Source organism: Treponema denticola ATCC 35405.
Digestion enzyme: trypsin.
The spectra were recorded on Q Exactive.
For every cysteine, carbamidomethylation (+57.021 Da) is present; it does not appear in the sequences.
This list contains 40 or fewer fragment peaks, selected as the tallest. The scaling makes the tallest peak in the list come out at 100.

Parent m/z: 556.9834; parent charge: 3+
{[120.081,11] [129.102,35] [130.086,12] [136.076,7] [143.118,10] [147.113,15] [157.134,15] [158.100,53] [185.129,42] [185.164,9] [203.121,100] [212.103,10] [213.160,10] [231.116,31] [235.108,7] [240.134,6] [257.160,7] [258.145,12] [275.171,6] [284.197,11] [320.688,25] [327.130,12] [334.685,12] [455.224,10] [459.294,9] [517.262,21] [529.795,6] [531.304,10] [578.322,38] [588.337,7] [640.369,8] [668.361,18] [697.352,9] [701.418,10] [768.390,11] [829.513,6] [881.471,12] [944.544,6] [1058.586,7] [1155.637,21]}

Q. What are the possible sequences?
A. MVIAVPNDKLEALQK 0.99

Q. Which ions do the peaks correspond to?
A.
  129.102 y1-H2O
  130.086 y1-NH3
  147.113 y1
  157.134 int(IA-CO)
  185.129 int(IA)
  185.164 int(VI-CO)
  203.121 a2
  212.103 int(PN)
  213.160 int(VI)
  231.116 b2
  257.160 y2-H2O
  258.145 y2-NH3
  275.171 y2
  284.197 int(VIA)
  327.130 int(PND)
  455.224 int(PNDK)
  459.294 y4
  529.795 y9²⁺
  578.322 y10²⁺
  588.337 y5
  697.352 int(PNDKLE)
  701.418 y6
  829.513 y7
  944.544 y8
  1058.586 y9
  1155.637 y10